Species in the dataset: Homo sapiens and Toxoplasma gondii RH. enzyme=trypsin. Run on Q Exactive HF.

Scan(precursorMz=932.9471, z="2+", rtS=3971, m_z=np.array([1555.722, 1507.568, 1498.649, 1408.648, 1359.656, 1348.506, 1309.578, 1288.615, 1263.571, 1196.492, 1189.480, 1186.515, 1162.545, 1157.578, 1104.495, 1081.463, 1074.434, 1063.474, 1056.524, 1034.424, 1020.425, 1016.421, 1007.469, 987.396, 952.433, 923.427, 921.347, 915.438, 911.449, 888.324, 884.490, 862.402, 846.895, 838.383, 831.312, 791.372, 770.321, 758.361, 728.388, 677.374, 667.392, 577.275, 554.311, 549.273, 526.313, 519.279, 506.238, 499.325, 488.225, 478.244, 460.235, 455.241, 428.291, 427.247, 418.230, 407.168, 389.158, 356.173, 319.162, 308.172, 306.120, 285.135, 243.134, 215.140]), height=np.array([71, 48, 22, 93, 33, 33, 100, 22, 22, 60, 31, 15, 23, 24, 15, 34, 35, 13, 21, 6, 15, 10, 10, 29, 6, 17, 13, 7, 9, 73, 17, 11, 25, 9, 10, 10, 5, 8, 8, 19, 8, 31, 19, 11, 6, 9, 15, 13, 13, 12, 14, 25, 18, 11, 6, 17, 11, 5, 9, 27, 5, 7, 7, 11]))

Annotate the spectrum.
428.291 y4; 499.325 y5 +A; 728.388 y7 +ND; 884.490 y9 +GV; 1056.524 y11 +GD; 1157.578 y12 +T; 1288.615 y13 +M; 1359.656 y14 +A; 306.120 b3 +(pyro)-QGH; 407.168 b4 +T; 506.238 b5 +V; 577.275 b6 +A; 389.158 b4-H2O; 488.225 b5-H2O; 1020.425 b11-H2O; 478.244 a5

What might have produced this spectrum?
(pyro)-QGHTVAMTGDGVNDAPALK
Estimated confidence: high
Probable second peptide in the scan: VAHFVLDEC(cam)DKC(cam)LEK, charge 2, m/z 931.94; its peaks: 308.172 b3; 455.241 b4; 549.273 y4; 554.311 b5; 667.392 b6; 1081.463 y8; 1186.515 b10; 1196.492 y9; 1309.578 y10; 1408.648 y11; 1555.722 y12